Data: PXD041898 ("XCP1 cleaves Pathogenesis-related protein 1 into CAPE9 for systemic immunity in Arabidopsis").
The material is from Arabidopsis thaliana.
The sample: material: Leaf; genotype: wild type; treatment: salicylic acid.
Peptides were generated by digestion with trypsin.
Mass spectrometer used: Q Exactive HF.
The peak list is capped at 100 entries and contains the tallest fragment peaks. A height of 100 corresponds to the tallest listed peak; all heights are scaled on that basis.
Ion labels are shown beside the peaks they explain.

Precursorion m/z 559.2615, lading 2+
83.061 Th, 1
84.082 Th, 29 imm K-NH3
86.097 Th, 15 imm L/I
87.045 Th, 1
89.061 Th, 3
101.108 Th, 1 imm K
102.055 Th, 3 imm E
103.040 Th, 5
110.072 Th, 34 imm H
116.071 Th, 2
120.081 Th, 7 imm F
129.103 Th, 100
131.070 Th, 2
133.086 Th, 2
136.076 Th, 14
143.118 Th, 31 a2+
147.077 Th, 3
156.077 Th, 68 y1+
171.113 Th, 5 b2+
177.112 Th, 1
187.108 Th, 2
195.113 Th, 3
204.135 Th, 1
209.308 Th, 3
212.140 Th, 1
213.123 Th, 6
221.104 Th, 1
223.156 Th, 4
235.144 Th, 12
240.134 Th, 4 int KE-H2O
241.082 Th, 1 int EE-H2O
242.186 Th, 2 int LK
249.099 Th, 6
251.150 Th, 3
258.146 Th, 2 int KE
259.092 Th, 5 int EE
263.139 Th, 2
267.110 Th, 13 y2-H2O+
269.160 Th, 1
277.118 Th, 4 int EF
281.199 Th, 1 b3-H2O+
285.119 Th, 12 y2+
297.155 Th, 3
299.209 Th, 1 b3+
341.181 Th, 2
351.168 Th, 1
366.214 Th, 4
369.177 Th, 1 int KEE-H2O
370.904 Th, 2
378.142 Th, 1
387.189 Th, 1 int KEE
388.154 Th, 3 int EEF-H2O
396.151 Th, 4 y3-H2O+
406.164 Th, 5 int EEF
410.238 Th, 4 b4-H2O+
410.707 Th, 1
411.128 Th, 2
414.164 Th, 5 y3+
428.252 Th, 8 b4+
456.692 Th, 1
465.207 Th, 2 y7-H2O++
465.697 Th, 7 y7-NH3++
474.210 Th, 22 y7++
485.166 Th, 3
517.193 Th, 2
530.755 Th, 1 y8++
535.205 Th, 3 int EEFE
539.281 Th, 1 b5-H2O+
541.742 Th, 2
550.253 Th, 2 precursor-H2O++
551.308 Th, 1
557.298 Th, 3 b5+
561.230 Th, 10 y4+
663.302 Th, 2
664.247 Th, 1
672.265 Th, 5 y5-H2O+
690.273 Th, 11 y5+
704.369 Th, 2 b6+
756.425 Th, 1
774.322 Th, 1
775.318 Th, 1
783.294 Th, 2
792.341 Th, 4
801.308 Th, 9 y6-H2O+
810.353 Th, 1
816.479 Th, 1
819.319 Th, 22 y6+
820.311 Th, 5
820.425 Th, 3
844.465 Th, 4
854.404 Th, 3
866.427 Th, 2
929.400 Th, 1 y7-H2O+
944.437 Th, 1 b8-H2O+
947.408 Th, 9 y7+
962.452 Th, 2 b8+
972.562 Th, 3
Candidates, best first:
* GLKEEFEEH - near certain, 99%
Formula: C49H72N12O18 | Calculated mass: 1116.5088 Da | Share of listed intensity explained: 62% | Bonds covered: 8 of 8 | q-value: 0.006 | Protein: Acyl-CoA-binding domain-containing protein 6 (ACBP6, P57752) | Protein positions: 2-10 | Neutral mass: 1116.508 Da | Specificity: one end was not made by the enzyme | Residues whose order the peaks leave open: none